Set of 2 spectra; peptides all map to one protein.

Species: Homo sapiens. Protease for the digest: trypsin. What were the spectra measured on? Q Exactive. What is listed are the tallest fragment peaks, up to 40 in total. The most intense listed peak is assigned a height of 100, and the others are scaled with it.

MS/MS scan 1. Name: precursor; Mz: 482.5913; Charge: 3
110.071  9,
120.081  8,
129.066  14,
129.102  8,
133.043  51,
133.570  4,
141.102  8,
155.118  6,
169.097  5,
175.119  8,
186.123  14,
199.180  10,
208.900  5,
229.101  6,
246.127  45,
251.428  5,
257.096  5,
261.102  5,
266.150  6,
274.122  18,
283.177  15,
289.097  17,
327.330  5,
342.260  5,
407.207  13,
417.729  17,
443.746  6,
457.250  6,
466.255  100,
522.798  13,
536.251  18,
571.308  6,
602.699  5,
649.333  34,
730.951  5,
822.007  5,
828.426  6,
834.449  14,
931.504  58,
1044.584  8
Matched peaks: y1 175.119, y3 407.207, y4 536.251, y5 649.333, y6 834.449, y6^2 417.729, y7 931.504, y7^2 466.255, y8 1044.584, y8^2 522.798, b2 129.066, b3 289.097, y7-H2O^2 457.250, a3 261.102, C[+57.0215]L-CO internal 246.127, C[+57.0215]L internal 274.122, PK[+57.0215] internal 283.177, Imm-C(cam) 133.043
Peptide call: GAC[+57.0215]LLPK[+57.0215]IETMR
Confidence in the match: probable, 90%
Not ruled out: none close

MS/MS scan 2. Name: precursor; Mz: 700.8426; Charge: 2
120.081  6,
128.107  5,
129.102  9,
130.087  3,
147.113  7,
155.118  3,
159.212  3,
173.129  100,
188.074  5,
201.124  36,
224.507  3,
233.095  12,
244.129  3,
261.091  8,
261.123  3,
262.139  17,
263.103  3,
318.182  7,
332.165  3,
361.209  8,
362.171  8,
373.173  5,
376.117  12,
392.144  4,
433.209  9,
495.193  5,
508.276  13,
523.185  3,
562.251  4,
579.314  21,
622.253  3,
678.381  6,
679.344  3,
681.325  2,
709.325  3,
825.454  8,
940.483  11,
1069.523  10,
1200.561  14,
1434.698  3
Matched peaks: y1 147.113, y2 262.139, y3 361.209, y4 508.276, y5 579.314, y6 678.381, y7 825.454, y8 940.483, y9 1069.523, y10 1200.561, b2 201.124, b3 332.165, y1-H2O 129.102, y1-NH3 130.087, y2-H2O 244.129, a2 173.129, ME-CO internal 233.095, ME internal 261.091, N[+0.9840]F internal 263.103, FVA internal 318.182, N[+0.9840]FV internal 362.171, MEN[+0.9840] internal 376.117, EN[+0.9840]F internal 392.144, N[+0.9840]FVA internal 433.209, MEN[+0.9840]F internal 523.185, Imm-F 120.081
Peptide call: TVMEN[+0.9840]FVAFVDK
Confidence in the match: confident, 99%
Not ruled out: none close

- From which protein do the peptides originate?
  Albumin (ALB, P02769, Bos taurus).

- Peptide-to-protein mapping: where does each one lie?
  GACLLPKIETMR (198-209), TVMENFVAFVDK (569-580).

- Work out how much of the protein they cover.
  4% of the sequence (24 out of 607 residues).